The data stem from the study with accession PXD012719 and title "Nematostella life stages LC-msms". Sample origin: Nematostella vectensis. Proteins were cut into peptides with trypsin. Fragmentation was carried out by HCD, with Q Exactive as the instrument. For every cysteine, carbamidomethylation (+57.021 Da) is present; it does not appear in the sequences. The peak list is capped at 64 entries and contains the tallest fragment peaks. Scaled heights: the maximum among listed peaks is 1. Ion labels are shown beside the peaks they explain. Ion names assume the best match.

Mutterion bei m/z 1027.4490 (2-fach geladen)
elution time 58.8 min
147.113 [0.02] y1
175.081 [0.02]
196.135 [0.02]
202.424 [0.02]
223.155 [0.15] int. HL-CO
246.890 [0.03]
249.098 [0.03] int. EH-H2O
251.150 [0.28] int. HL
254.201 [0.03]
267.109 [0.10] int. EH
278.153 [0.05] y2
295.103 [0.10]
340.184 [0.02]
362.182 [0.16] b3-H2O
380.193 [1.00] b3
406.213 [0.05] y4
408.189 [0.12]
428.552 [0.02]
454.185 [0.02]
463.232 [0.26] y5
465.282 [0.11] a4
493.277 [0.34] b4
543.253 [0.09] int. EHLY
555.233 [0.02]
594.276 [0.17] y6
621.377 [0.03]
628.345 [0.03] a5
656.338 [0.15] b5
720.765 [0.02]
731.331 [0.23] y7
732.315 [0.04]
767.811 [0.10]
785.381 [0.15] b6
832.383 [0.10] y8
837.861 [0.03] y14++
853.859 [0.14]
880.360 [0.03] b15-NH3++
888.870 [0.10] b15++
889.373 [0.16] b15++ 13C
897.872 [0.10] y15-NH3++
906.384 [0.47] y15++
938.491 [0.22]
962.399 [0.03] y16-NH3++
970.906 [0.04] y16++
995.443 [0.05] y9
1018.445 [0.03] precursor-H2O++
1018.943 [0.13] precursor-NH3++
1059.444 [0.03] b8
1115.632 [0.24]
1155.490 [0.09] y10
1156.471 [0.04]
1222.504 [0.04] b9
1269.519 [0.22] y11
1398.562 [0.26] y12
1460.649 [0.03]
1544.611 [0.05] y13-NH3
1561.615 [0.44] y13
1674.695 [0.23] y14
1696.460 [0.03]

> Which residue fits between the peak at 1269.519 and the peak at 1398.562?
They sit 129.043 apart, and that matches glutamate (E) (residue mass 129.043).

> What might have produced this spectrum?
IEHLYENCYTHMGGAMK
Conf.: 0.99